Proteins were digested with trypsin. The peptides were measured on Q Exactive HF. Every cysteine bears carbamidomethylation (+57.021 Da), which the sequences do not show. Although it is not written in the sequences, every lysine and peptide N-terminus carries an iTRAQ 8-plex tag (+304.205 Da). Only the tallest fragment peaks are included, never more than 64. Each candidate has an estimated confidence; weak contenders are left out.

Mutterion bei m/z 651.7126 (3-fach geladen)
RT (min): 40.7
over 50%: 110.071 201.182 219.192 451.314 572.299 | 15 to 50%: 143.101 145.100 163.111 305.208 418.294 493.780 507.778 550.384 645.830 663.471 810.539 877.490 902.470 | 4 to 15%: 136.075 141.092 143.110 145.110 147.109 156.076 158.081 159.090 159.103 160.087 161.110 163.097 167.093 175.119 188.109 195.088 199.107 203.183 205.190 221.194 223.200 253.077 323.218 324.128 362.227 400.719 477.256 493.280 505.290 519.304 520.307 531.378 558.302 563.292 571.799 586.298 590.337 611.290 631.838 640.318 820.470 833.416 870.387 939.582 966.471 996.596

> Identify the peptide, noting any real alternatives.
LISSDGHEFIVK, probability 0.99

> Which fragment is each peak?
110.071: H immonium, 167.093: internal GH-28, 195.088: internal GH, 324.128: internal GHE, 418.294: b1, 451.314: y1, 507.778: b7(2+), 531.378: b2, 550.384: y2, 563.292: b8-18(2+), 572.299: b8(2+), 645.830: b9(2+), 663.471: y3, 810.539: y4, 820.470: b5, 877.490: b6, 939.582: y5

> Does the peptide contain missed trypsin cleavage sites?
No.

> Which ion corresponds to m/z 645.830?
The peak at m/z 645.830 is b9(2+): the first 9 residues (LISSDGHEF), charge 2+.

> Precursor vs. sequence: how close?
Taking 651.7137 as the calculated m/z, the error equals -1.7 ppm.